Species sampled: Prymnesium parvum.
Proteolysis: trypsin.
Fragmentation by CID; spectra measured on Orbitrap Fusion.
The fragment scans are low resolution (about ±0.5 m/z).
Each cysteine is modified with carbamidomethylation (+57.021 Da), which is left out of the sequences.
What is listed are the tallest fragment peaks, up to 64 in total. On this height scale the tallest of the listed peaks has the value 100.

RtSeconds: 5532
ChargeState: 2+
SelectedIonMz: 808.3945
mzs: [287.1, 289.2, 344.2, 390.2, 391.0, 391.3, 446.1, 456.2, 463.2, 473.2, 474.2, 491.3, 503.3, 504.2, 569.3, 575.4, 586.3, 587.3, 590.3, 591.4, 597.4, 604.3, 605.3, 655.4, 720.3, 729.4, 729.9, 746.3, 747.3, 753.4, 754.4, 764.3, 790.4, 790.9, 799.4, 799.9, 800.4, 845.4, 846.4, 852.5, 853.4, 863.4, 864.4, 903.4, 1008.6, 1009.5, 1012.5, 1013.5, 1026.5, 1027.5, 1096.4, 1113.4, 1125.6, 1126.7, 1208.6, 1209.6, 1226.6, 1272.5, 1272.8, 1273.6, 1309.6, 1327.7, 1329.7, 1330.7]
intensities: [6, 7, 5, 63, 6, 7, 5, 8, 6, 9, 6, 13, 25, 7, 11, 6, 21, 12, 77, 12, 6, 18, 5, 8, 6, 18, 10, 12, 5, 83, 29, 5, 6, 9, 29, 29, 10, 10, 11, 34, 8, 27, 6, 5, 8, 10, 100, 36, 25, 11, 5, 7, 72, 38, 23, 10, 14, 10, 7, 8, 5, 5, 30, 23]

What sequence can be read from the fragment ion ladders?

Precursor: m/z 808.3945; charge: 2+; neutral mass: 1614.774 Da.

y ladder, read from the C-terminal end, beginning with water plus a proton (19.018):
y2 289.2: +270.2 = a gap that may be N + R (this step gives no order)
y3 390.2: +101.0 = T
y4 503.3: +113.1 = L/I
y5 590.3: +87.0 = S
y6 753.4: +163.1 = Y
y7 852.5: +99.1 = V
y8 1012.5: +160.0 = C(+57.02)
y9 1125.6: +113.1 = L/I
y11 1329.7: +204.1 = a gap that may be F + G, or G + M(+15.99) (this step gives no order)
Taking the last y ion from MH+ leaves 286.1 = residues not identified by this step

With a proton (1.007) as the starting point, the b ladder from the N-terminus reads:
b? 287.1: +286.1 = residues not identified by this step
b? 344.2: +57.1 = G
b? 491.3: +147.1 = F
b? 604.3: +113.0 = L/I
b? 764.3: +160.0 = C(+57.02)
b? 863.4: +99.1 = V
b? 1026.5: +163.1 = Y
b? 1113.4: +86.9 = S
b? 1226.6: +113.2 = L/I
b? 1327.7: +101.1 = T
Beyond the last b ion, up to the whole peptide (MH+, less water): 270.1 = a gap that may be N + R (this step gives no order)

Together the steps give <gap 286.1>GFLCVYSLT<gap 270.2>, with each open stretch written as its mass. I and L are not distinguished.

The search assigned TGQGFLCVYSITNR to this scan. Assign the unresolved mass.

286.1 Da is TGQ, whose residues add up to 286.128.
270.2 Da is NR, whose residues add up to 270.144.
The peptide's calculated mass is 1614.782 Da.

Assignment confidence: near certain, 99%
Labelled peaks:
287.1  b3
289.2  y2
344.2  b4
390.2  y3
391.0  y3 13C
463.2  a5
473.2  b5-H2O
491.3  b5
503.3  y4
504.2  y4 13C
586.3  b6-H2O
590.3  y5
591.4  y5 13C
604.3  b6
605.3  b6 13C
720.3  y12-H2O^2
729.4  y12^2
746.3  b7-H2O
753.4  y6
754.4  y6 13C
764.3  b7
799.4  precursor-H2O^2
845.4  b8-H2O
846.4  b8-NH3
852.5  y7
853.4  y7 13C
863.4  b8
864.4  b8 13C
1008.6  b9-H2O
1009.5  b9-NH3
1012.5  y8
1013.5  y8 13C
1026.5  b9
1027.5  b9 13C
1096.4  b10-NH3
1113.4  b10
1125.6  y9
1126.7  y9 13C
1208.6  b11-H2O
1226.6  b11
1309.6  b12-H2O
1327.7  b12
1329.7  y11
1330.7  y11 13C